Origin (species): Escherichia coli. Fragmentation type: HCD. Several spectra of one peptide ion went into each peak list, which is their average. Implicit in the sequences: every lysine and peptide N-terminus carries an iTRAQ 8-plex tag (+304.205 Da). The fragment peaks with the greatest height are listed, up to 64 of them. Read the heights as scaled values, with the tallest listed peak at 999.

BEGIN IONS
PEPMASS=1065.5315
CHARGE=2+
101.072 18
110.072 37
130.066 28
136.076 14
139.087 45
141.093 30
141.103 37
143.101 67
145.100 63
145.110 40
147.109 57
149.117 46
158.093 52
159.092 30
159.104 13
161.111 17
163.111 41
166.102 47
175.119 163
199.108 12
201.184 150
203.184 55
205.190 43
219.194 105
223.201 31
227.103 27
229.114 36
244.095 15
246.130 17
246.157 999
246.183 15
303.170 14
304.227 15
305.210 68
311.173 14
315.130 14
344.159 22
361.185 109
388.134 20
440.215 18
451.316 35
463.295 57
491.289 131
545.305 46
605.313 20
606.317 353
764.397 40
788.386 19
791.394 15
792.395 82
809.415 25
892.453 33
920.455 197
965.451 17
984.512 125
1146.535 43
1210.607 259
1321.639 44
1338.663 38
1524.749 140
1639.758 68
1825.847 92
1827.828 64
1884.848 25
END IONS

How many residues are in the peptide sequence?
15 amino acid residues.

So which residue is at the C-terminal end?
Arginine (R).

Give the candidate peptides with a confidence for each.
WDWQPEPVNEALN(+0.98)AR
Confidence: 0.99
Other contenders: -

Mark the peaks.
101.072  imm(Q)
158.093  y1-NH3
159.092  imm(W)
175.119  y1
199.108  internal-PE-CO
227.103  internal-PE
229.114  internal-LN(+0.98)
244.095  internal-NE
246.157  y2
305.210  intact tag
311.173  internal-PVN
315.130  internal-NEA
344.159  y3-NH3
361.185  y3
440.215  internal-EPVN
463.295  a1
491.289  b1
545.305  y5
606.317  b2
764.397  a3
788.386  y7
792.395  b3
892.453  a4
920.455  b4
984.512  y9
1146.535  b6
1210.607  y11
1321.639  y12-NH3
1338.663  y12
1524.749  y13
1639.758  y14

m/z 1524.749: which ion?
m/z 1524.749, ion y13, the last 13 residues (WQPEPVNEALNAR), charge 1+.

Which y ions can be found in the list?
y1, y2, y3, y5, y7, y9, y11, y12, y13 and y14.